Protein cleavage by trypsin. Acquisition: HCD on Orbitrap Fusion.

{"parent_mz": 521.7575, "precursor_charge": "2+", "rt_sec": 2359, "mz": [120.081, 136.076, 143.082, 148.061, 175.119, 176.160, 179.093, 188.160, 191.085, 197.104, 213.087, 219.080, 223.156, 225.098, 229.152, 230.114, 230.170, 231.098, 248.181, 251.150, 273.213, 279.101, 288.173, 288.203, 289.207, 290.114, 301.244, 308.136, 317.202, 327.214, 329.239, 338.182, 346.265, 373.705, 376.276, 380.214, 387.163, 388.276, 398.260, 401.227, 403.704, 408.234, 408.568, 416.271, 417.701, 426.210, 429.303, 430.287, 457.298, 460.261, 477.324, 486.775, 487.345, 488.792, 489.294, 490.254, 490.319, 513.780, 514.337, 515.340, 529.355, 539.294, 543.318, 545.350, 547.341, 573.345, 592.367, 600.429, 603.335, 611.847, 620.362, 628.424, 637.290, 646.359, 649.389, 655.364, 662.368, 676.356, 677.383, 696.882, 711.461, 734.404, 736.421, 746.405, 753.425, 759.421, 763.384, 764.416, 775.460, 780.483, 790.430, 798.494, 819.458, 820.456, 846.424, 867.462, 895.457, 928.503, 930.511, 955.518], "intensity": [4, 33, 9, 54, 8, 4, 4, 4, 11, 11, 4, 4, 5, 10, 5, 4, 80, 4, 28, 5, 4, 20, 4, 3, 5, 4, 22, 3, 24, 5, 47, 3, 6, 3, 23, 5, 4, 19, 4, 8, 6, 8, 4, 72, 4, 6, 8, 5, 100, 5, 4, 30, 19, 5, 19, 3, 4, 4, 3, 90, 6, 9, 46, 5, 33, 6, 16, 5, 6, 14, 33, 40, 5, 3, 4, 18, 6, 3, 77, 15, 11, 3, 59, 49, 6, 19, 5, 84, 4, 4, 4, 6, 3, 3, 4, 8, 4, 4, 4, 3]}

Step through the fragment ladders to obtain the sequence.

With m/z 521.7575 and charge 2+, the precursor has a neutral mass of 1041.500 Da.

b series, reading in from the N-terminus, initial value a proton (1.007):
b1 329.239: +328.232 = V with the terminal +229.16
b2 457.298: +128.059 = Q
b3 620.362: +163.064 = Y
b4 677.383: +57.021 = G
b5 764.416: +87.033 = S
b6 895.457: +131.041 = M
From the final b ion to the full peptide (MH+, water subtracted): 129.04 = E

The peptide that matches is [TMT6plex]-VQYGSME, with a calculated mass of 1041.500 Da.

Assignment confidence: near certain
Fragment ions:
y1 +E: 148.061
y2 +M: 279.101
b1 +[TMT6plex]-V: 329.239
b2 +Q: 457.298
b3 +Y: 620.362
b4 +G: 677.383
b5 +S: 764.416
b6 +M: 895.457
b3-NH3: 603.335
b5-H2O: 746.405
a1: 301.244
a2: 429.303
a3: 592.367
a4: 649.389
a5: 736.421
a6: 867.462
imm Y: 136.076
intact tag: 230.170